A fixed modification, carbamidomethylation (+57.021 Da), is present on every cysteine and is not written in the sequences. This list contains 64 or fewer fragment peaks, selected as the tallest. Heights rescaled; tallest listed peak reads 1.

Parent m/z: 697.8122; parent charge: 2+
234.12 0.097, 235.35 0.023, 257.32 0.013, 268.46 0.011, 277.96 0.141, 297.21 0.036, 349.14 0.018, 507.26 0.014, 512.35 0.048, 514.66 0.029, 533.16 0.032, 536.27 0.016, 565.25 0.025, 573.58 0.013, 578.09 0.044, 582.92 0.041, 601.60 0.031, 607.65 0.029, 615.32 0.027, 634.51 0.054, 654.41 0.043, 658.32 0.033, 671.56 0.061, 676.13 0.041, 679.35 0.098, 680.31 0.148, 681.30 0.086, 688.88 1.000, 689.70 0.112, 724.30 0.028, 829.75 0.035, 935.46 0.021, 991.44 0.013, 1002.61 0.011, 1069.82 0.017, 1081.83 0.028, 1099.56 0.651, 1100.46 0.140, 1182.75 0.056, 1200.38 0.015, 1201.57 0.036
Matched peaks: y2 +SK (234.12) | y8 (724.30) | y11 +PYD (1099.56) | b6 (671.56) | y12-18 (1182.75) | b6-17 (654.41) | prec-18^2 (688.88) | y11 M+1 (1100.46)
Peptide matches:
1) GHTPYDSAASSSSK	0.90
Molecular formula: C57H87N17O24; Stretches of unproven order: G1-T3, P4-D6, S7-S12, S13-K14

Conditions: The sample comes from Serendipita vermifera MAFF 305830. Experimental condition: method: 2D LC-MS/MS, LTQ Orbitrap. The peptides come from proteins digested with trypsin. Low-resolution MS/MS; allow 0.5 m/z on fragment masses.